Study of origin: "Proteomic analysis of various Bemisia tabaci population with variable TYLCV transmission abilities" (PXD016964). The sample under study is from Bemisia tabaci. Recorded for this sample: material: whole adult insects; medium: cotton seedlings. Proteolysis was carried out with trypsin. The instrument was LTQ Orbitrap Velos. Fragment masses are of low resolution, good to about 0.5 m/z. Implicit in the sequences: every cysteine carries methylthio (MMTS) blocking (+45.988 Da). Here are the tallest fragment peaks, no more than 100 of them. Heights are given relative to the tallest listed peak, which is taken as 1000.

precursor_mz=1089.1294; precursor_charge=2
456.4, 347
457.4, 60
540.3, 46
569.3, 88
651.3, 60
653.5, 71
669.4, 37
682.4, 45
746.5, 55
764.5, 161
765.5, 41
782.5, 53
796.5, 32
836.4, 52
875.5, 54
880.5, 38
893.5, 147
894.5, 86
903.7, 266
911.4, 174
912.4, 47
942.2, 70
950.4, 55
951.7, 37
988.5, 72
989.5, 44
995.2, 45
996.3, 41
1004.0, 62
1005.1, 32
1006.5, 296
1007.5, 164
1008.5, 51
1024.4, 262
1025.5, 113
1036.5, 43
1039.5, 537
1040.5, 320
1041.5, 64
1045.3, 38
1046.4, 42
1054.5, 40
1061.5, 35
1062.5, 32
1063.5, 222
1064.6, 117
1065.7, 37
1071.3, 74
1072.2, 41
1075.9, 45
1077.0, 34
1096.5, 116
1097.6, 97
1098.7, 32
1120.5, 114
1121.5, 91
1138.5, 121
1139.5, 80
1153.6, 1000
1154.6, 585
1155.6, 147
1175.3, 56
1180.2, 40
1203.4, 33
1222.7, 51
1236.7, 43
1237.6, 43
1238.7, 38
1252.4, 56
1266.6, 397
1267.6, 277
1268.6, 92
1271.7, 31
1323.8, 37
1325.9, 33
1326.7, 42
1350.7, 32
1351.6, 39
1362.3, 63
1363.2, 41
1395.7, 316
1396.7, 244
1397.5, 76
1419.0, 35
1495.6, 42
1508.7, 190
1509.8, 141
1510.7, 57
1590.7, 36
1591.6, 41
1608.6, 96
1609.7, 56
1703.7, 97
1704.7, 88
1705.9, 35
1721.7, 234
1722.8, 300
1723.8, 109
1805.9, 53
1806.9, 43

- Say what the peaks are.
  456.4 (y4) | 569.3 (y5 +L) | 682.4 (y6 +L) | 1039.5 (y9 +PPY) | 1096.5 (y10 +G) | 1153.6 (y11 +G) | 1266.6 (y12 +I) | 1395.7 (y13 +E) | 1508.7 (y14 +L) | 1805.9 (y17 +PSL) | 903.7 (y17^2) | 1004.0 (y20^2 +GGS) | 911.4 (b10) | 1024.4 (b11 +I) | 1138.5 (b13 +GG) | 1495.6 (b16 +PPY) | 1608.6 (b17 +L) | 1721.7 (b18 +L) | 651.3 (b8-18) | 893.5 (b10-18) | 1006.5 (b11-18) | 1063.5 (b12-18) | 1120.5 (b13-18) | 1590.7 (b17-18) | 1703.7 (b18-18) | 457.4 (y4 13C) | 894.5 (b10-18 13C) | 912.4 (b10 13C) | 1007.5 (b11-18 13C) | 1025.5 (b11 13C) | 1040.5 (y9 13C) | 1064.6 (b12-18 13C) | 1097.6 (y10 13C) | 1121.5 (b13-18 13C) | 1139.5 (b13 13C) | 1154.6 (y11 13C) | 1267.6 (y12 13C) | 1396.7 (y13 13C) | 1509.8 (y14 13C) | 1591.6 (b17-18 13C) | 1609.7 (b17 13C) | 1704.7 (b18-18 13C) | 1722.8 (b18 13C) | 1806.9 (y17 13C)

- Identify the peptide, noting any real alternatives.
  GLGGSPSLLEIGGPPYLLPLVK
Confidence: secure, 99%

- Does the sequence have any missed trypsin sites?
  None.

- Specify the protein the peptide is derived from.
  DUF1907 domain-containing protein (BEMITA_LOCUS9657, A0A9P0F7D4), residues 59 to 80.

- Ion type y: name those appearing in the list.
  y4, y5, y6, y9, y10, y11, y12, y13, y14, y17 and y20.

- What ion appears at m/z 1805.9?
  m/z 1805.9 is y17: the last 17 residues (PSLLEIGGPPYLLPLVK), charge 1+.